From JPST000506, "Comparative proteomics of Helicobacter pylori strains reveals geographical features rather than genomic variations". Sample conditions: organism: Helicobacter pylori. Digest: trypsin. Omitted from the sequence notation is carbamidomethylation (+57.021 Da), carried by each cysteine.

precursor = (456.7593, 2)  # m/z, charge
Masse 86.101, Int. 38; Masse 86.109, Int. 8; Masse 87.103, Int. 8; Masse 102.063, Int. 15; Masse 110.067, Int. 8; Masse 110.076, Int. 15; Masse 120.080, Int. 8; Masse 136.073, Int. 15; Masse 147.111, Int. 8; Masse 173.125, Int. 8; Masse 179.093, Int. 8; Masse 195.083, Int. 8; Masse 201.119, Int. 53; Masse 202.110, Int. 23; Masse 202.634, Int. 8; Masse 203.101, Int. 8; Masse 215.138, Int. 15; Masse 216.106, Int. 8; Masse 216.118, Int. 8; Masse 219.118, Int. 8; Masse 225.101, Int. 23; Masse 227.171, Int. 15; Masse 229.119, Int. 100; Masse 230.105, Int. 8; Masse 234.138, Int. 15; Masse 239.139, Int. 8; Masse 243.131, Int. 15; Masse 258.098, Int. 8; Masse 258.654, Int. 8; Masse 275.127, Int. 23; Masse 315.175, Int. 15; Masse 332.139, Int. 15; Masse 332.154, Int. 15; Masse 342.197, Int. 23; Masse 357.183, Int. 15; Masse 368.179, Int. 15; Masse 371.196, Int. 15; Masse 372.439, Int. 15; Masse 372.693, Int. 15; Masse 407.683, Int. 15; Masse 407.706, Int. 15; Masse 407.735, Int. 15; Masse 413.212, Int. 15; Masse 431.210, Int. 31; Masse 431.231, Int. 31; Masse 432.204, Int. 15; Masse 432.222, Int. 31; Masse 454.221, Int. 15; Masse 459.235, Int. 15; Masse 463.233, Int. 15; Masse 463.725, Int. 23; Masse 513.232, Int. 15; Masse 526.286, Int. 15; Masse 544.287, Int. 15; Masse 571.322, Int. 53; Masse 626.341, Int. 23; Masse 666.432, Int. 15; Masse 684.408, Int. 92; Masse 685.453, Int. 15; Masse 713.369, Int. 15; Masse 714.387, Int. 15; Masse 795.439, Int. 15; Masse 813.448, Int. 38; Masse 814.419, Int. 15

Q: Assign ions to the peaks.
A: 147.111 = y1 +K, 234.138 = y2 +S, 371.196 = y3 +H, 571.322 = y5 +IS, 684.408 = y6 +I, 813.448 = y7 +E, 229.119 = b2 +VE, 342.197 = b3 +I, 795.439 = y7-H2O, 201.119 = a2

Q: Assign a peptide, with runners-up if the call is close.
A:
1) VEIISHSK, 99%

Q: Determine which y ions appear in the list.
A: y1, y2, y3, y5, y6 and y7.

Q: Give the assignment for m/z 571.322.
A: What appears at m/z 571.322 is y5, namely the last 5 residues (ISHSK), charge 1+.

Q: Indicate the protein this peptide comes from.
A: tRNA-2-methylthio-N(6)-dimethylallyladenosine synthase (miaB, P56131, Helicobacter pylori), residues 420 to 427.

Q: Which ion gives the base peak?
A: The peak at m/z 229.119 comes from b2, that is, the first 2 residues (VE), charge 1+.